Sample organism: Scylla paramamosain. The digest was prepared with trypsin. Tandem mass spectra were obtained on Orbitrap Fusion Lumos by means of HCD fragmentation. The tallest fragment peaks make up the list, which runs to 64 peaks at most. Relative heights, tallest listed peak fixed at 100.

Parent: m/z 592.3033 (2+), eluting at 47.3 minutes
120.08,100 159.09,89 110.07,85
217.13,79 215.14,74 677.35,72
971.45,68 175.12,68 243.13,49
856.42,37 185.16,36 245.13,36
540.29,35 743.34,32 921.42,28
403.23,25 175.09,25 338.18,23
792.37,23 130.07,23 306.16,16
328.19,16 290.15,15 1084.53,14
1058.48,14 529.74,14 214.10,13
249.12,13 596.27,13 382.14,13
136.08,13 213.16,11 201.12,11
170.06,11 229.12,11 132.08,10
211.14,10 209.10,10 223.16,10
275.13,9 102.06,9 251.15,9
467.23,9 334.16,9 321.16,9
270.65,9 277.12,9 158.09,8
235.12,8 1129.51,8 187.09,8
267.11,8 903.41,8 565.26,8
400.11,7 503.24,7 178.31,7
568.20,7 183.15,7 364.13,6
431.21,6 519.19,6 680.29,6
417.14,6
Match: VLDLFEEYR
Match probability: 0.99
Chemical formula: C55H82N12O17
Precursor error: -0.0 ppm
Matched intensity: 33%
Bonds covered: 8 of 8
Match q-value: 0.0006
Protein: Sulfite oxidase (O3P69_018271, A0AAW0TIW0)
Organism: Scylla paramamosain
Cleavage: one end was not made by the enzyme
Annotated peaks:
ion	m/z
imm(E)	102.06
imm(F)	120.08
imm(Y)	136.08
y1-17	158.09
y1	175.12
a2	185.16
b2	213.16
y2-17	321.16
b3	328.19
y2	338.18
y3	467.23
y4	596.27
y5	743.34
y6	856.42
y7	971.45
y8	1084.53